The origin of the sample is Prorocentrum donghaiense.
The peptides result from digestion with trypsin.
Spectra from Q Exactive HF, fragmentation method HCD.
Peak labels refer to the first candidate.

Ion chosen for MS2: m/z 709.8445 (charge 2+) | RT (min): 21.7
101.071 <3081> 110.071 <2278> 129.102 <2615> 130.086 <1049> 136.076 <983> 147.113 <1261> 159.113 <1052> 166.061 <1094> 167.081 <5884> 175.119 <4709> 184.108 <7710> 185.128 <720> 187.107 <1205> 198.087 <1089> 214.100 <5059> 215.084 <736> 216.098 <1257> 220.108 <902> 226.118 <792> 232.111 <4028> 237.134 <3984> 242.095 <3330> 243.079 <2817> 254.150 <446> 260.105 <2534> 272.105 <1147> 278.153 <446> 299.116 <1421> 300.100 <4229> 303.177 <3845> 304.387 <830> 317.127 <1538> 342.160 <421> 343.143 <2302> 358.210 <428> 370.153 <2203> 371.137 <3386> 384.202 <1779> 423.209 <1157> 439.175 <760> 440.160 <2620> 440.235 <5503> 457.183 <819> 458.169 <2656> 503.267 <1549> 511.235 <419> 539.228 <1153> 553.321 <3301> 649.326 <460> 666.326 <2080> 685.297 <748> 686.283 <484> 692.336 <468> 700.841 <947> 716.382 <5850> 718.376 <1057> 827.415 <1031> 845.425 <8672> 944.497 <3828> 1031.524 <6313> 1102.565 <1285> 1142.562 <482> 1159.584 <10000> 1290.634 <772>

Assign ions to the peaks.
175.119	y1 +R
303.177	y2 +Q
440.235	y3 +H
553.321	y4 +L
716.382	y5 +Y
845.425	y6 +E
944.497	y7 +V
1031.524	y8 +S
1102.565	y9 +A
1159.584	y10 +G
1290.634	y11 +M
260.105	b2 +QM
317.127	b3 +G
827.415	y6-H2O
1142.562	y10-NH3
242.095	b2-H2O
243.079	b2-NH3
299.116	b3-H2O
300.100	b3-NH3
370.153	b4-H2O
371.137	b4-NH3
457.183	b5-H2O
458.169	b5-NH3
685.297	b7-H2O
686.283	b7-NH3
101.071	a1
232.111	a2
700.841	precursor-H2O^2
159.113	int(SV-CO)
187.107	int(SV)
198.087	int(GAS-H2O)
216.098	int(GAS)
110.071	H immonium
136.076	Y immonium

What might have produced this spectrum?
QMGASVEYLHQR [very high, 99%]

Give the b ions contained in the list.
b2 and b3.

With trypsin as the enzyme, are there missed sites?
No missed sites.

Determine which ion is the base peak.
Ion y10 is the peak at m/z 1159.584: the last 10 residues (GASVEYLHQR), charge 1+.

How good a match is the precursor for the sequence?
Compared with the calculated m/z (709.8459), the error amounts to -2.0 ppm.